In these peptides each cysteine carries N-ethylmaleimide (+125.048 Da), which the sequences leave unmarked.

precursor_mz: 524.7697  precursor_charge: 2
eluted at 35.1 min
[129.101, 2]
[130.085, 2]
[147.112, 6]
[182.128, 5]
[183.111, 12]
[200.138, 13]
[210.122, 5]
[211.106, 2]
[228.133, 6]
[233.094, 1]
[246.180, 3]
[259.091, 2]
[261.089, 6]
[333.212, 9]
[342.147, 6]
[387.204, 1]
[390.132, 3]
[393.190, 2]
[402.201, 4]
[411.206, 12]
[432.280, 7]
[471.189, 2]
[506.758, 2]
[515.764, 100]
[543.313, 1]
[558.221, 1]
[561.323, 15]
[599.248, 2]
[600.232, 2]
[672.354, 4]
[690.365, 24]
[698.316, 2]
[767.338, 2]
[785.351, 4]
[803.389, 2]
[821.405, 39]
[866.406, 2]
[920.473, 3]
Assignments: y1 +K at 147.112, y2 +V at 246.180, y3 +S at 333.212, y4 +V at 432.280, y5 +E at 561.323, y6 +E at 690.365, y7 +M at 821.405, y7++ at 411.206, y8 +V at 920.473, b2 +QV at 228.133, y1-H2O at 129.101, y1-NH3 at 130.085, y5-H2O at 543.313, y6-H2O at 672.354, y7-H2O at 803.389, y7-H2O++ at 402.201, b2-H2O at 210.122, b2-NH3 at 211.106, b3-NH3 at 342.147, b4-NH3 at 471.189, b5-H2O at 599.248, b5-NH3 at 600.232, b6-H2O at 698.316, b7-H2O at 785.351, a2 at 200.138, prec-H2O++ at 515.764, ME-CO internal at 233.094, EE internal at 259.091, ME internal at 261.089, MEE internal at 390.132
Hits:
1. QVMEEVSVK (very high)
Mods: none
Molecular formula: C44H77N11O16S
Calculated mass: 1047.5270 Da
Cleavages seen: 8 of 8
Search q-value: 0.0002
Measured neutral mass: 1047.525 Da
Residues the ladder does not order: none

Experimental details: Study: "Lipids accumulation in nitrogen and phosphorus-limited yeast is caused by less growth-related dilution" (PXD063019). Organisms in this study: Yarrowia lipolytica and Rhodotorula toruloides. Conditions of this sample: strain: IFO0880; material: cells; method: label-free data-dependent acquisition, Orbitrap Fusion Lumos. Proteins were cut into peptides with trypsin. Ion dissociation was performed by HCD.